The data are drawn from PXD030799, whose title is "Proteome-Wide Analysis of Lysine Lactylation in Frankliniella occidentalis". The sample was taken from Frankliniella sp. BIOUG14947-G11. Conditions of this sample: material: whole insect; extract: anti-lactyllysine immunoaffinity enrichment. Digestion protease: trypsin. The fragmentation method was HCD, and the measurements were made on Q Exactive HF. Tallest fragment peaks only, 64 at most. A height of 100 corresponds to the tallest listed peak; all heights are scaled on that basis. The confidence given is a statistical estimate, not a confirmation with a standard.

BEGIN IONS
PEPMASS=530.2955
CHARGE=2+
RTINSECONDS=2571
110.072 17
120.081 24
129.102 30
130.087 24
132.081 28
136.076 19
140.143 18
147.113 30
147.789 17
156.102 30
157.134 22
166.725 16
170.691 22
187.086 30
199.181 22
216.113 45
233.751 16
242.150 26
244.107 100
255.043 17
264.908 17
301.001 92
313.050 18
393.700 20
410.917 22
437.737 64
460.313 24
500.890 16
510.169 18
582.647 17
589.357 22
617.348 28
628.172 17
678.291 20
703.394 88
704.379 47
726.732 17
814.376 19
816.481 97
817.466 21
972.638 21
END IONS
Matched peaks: y1-H2O at 129.102, y1-NH3 at 130.087, y1 at 147.113, a2 at 216.113, b2 at 244.107, y3 at 460.313, y4 at 589.357, y5 at 703.394, y6 at 816.481
Sequence: GWINEK[+72.0211]LK
Match confidence: 90%
Mass error: +0.4 ppm
Explained intensity: 37%
Bond coverage: 5 of 7
Order taken from the database: G1-W2, K6-L7